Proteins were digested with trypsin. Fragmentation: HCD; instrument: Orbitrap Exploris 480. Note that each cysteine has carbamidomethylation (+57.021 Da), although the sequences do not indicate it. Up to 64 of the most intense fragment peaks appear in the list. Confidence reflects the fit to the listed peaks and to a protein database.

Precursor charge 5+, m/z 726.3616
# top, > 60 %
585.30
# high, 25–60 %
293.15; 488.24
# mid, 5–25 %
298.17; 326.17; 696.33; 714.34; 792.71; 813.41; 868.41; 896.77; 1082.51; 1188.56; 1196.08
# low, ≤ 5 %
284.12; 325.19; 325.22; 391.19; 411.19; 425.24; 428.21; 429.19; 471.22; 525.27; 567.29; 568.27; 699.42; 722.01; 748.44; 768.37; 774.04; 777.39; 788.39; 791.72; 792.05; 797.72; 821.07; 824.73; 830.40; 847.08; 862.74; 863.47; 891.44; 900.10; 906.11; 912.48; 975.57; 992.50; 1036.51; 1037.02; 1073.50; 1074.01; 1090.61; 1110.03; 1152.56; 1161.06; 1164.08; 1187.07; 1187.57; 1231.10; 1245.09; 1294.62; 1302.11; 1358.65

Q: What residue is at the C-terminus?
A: Arginine [R].

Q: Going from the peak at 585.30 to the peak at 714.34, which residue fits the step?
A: Gap of 129.04 observed, consistent with residue mass 129.04 for glutamate (E).

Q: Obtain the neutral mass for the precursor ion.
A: It comes to 3626.772 Da, via (m/z − 1.00728) × 5.

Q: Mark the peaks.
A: y3 = 391.19, y4 = 488.24, y5 = 585.30, y5^2 = 293.15, y6 = 714.34, y7 = 813.41, y8 = 912.48, b3 = 325.19, b6 = 699.42, b8 = 975.57, b17^2 = 1036.51, b18^2 = 1110.03, b19^3 = 774.04, b20^2 = 1196.08, b20^3 = 797.72, b22^2 = 1302.11, b22^3 = 868.41, b23^2 = 1358.65, b23^3 = 906.11, y4-NH3 = 471.22, y5-H2O = 567.29, y5-NH3 = 568.27, y6-H2O = 696.33, y20-H2O^2 = 1152.56, b20-H2O^2 = 1187.07, b20-NH3^2 = 1187.57, int. APD = 284.12, int. PVK = 325.22, int. PDI = 326.17, int. EPPS = 411.19, int. PDIV = 425.24, int. PVKFYI = 748.44, b17^2 13C = 1037.02

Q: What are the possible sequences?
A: NLPVKFYIDESEEKEHLM[Oxidation]TAPDIVVEPPSER
Confidence in the match: almost certain, 99%
Other contenders: none in contention

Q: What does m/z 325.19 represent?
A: The m/z 325.19 peak is b3, meaning the first 3 residues (NLP), charge 1+.

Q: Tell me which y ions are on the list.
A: y3, y4, y5, y6, y7 and y8.